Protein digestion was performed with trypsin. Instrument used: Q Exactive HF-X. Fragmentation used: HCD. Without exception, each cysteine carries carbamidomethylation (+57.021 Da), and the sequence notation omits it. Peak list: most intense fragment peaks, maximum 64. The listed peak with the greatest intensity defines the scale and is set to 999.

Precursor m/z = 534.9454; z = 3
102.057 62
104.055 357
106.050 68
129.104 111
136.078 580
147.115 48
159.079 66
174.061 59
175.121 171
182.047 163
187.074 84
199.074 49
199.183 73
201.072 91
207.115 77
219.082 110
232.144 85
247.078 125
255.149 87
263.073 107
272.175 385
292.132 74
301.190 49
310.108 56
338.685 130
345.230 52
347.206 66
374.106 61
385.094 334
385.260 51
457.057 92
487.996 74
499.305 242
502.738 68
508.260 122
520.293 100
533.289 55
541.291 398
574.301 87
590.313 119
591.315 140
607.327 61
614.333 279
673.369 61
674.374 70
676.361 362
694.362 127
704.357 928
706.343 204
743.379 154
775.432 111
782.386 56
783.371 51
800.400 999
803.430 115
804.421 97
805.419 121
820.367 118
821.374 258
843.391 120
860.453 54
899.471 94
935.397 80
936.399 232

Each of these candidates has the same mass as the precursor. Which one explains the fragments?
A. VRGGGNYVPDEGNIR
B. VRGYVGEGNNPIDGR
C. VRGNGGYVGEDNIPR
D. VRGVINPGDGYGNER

C, i.e. VRGNGGYVGEDNIPR.

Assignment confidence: 99%
Identified fragments:
175.12 → y1
272.18 → y2
385.26 → y3
499.31 → y4
614.33 → y5
743.38 → y6
800.40 → y7
899.47 → y8
541.29 → b6
704.36 → b7
803.43 → b8
860.45 → b9
255.15 → y2-NH3
782.39 → y7-H2O
783.37 → y7-NH3
706.34 → b14-NH3++
676.36 → a7
775.43 → a8
159.08 → int GE-CO
187.07 → int GE
102.06 → immonium E
136.08 → immonium Y